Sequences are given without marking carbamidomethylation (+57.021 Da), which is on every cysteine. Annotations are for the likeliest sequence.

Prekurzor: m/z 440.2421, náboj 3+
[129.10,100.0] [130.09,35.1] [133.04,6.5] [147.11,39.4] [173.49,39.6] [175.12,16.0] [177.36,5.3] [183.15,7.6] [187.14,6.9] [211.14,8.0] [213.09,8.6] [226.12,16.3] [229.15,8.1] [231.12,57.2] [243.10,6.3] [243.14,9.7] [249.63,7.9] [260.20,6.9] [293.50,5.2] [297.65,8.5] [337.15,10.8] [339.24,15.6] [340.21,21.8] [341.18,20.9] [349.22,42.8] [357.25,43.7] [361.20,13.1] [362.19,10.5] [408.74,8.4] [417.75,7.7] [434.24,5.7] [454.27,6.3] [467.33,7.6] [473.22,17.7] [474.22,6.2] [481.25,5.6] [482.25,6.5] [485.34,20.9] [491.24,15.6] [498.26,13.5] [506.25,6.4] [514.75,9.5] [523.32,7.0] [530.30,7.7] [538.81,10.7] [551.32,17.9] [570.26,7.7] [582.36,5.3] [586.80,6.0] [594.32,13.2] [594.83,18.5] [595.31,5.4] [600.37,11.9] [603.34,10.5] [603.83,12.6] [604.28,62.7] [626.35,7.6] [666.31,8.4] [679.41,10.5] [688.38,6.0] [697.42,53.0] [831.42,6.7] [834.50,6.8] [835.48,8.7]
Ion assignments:
- y1-H2O+, 129.10
- y1-NH3+, 130.09
- y1+, 147.11
- int(PL-CO), 183.15
- int(PL), 211.14
- int(PD), 213.09
- b2+, 243.10
- int(NK), 243.14
- y2+, 260.20
- y3-H2O+, 339.24
- y6-H2O++, 340.21
- int(PDK), 341.18
- y6++, 349.22
- y3+, 357.25
- y7-H2O++, 408.74
- y7++, 417.75
- precursor-H2O+++, 434.24
- y4-H2O+, 467.33
- b8-NH3++, 473.22
- y4+, 485.34
- y9-NH3++, 530.30
- y9++, 538.81
- int(PDKPL), 551.32
- y5-H2O+, 582.36
- b10++, 586.80
- y10-H2O++, 594.32
- y10-NH3++, 594.83
- y5+, 600.37
- y10++, 603.34
- b5-H2O+, 604.28
- y6-H2O+, 679.41
- y6+, 697.42
- y7+, 834.50
Possible sequences:
#1 [Acetyl]-AENKHPDKPLK [99%]
Modified residues: acetylation on the N-terminus | Elemental formula: C58H95N17O18 | Error: +0.3 ppm | Share of listed intensity explained: 66% | Backbone bonds with an ion: 9 of 10 | Protein's organism: Mus musculus | Order not shown by the fragments: N3-K4

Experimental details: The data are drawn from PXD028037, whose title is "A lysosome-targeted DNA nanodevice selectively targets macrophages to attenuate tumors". Sample organism: Mus musculus. Digestion enzyme: trypsin. How were the spectra acquired? On Orbitrap Fusion Lumos, using HCD.